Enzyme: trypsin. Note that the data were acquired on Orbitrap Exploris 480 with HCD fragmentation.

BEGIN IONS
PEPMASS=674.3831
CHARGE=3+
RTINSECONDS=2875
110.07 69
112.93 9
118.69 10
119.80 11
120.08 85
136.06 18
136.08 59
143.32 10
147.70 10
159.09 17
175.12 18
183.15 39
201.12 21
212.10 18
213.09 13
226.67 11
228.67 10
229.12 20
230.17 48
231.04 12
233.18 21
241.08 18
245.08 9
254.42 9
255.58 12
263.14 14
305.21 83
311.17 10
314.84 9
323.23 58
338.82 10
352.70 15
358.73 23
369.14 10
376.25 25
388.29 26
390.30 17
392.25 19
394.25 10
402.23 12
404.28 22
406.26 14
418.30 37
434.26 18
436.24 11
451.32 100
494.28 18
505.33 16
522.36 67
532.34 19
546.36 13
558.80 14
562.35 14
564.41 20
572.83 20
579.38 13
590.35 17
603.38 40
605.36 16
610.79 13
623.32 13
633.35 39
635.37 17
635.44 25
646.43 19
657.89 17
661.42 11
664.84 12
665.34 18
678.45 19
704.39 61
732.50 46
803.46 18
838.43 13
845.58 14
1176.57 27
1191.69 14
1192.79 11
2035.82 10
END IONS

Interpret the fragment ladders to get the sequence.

The uncharged mass of the precursor at m/z 674.3831 (3+) is 2020.127 Da.

y series, C-terminal residue first, counted from water plus a proton (19.018):
y1 451.32: +432.30 = K(+304.21)
y2 522.36: +71.04 = A
y3 635.44: +113.08 = L/I
y4 732.50: +97.06 = P
y5 845.58: +113.08 = L/I
What is left from the last y ion to MH+: 1175.55 = unidentified residues

b fragments, read from the N-terminus, starting with one proton (1.007):
b1 376.25: +375.24 = A with the terminal +304.21
b3 633.35: +257.10 = tentatively A + W, or E + Q, order unknown
b4 704.39: +71.04 = A
b5 803.46: +99.07 = V
b 1176.57: +373.11 = unidentified residues

Together the steps give [TMTpro]-A<257.10>AV<373.11>LPLAK[TMTpro], with each open stretch written as its mass. Mass does not tell L from I, so L stands for either.

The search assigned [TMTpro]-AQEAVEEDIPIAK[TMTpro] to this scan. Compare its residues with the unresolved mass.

- QE: calculated 257.101, observed 257.10
- EED: calculated 373.112, observed 373.11
Calculated mass 2020.134 Da; observed 2020.127 Da.

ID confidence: very strong, 99%
Peak labels: 451.32 (y1); 522.36 (y2); 635.44 (y3); 732.50 (y4); 845.58 (y5); 376.25 (b1); 633.35 (b3); 704.39 (b4); 803.46 (b5); 1176.57 (b8); 505.33 (y2-NH3); 605.36 (a3); 305.21 (whole tag)